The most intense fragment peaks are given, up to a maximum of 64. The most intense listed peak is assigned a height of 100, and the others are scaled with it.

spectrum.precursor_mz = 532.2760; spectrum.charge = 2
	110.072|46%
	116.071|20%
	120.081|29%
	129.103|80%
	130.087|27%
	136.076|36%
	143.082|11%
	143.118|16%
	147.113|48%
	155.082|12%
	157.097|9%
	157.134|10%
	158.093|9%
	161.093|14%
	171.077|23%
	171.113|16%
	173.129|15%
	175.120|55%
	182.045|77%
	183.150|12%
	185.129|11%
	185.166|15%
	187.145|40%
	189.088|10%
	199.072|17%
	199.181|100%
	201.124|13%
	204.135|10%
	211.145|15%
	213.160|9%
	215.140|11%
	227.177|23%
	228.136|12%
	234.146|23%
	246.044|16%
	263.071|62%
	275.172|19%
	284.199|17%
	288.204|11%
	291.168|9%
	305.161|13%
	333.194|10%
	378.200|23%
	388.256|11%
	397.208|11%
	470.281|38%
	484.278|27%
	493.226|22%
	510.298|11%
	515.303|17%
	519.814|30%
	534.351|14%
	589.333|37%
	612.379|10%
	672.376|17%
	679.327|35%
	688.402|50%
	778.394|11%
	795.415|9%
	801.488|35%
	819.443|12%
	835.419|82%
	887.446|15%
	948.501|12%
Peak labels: 129.103 = y1-18; 130.087 = y1-17; 147.113 = y1; 199.072 = b2-64; 201.124 = y2-17; 263.071 = b2; 275.172 = y3; 388.256 = y4; 589.333 = y6; 688.402 = y7; 801.488 = y8
ID: DM[+15.9949]IVSNLGAK, probability 0.99
Modified residues: oxidation on M2
Elemental formula: C44H78N12O16S
Calculated monoisotopic mass: 1062.5379 Da
Precursor mass error: -0.5 ppm
Matched intensity: 26%
Bond coverage: 6 of 9
Order not shown by the fragments: D1-M2, S5-N6, G8-A9

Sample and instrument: The enzyme used for digestion was trypsin. Tandem mass spectra were obtained by HCD.